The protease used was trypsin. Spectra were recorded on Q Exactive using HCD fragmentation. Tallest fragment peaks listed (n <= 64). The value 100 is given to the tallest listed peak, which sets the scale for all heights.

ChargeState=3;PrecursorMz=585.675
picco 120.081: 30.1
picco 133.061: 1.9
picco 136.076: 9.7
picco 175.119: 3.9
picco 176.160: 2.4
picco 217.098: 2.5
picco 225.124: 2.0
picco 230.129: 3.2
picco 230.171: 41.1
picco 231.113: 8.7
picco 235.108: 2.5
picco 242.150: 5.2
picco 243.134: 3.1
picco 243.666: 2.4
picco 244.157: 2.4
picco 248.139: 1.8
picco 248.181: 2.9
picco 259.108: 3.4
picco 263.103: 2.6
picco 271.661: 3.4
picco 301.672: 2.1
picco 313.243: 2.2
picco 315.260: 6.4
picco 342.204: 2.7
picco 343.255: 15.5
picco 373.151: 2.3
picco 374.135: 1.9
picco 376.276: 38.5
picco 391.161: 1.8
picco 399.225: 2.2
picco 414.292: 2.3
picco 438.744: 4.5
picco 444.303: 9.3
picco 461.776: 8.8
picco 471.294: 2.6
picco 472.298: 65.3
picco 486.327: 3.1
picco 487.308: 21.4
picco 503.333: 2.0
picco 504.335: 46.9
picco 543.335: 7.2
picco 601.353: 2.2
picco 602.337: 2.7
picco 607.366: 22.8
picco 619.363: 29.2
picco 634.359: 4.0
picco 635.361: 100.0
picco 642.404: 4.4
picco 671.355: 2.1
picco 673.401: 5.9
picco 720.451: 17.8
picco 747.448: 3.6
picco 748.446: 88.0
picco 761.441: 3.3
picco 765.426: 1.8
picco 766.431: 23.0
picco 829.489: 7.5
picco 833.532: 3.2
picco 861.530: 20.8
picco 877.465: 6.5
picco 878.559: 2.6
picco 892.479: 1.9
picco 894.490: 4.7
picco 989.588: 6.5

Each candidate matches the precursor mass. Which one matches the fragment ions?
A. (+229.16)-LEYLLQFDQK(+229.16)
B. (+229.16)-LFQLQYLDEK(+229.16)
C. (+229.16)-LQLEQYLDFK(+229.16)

It's A: (+229.16)-LEYLLQFDQK(+229.16). Matched b and y ions: 11 for A, 2 for B and 2 for C.

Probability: 99%
Peak labels:
120.081,imm(F)
136.076,imm(Y)
230.171,whole tag
235.108,int FD-CO
242.150,int LQ
244.157,y_2-NH3++
263.103,int FD
301.672,y_3-NH3++
315.260,a_1
343.255,b_1
376.276,y_1
391.161,int QFD
438.744,y_5-H2O++
444.303,a_2
472.298,b_2
486.327,y_2-H2O
487.308,y_2-NH3
504.335,y_2
601.353,y_3-H2O
602.337,y_3-NH3
607.366,a_3
619.363,y_3
635.361,b_3
720.451,a_4
748.446,b_4
766.431,y_4
833.532,a_5
861.530,b_5
877.465,y_5-NH3
894.490,y_5
989.588,b_6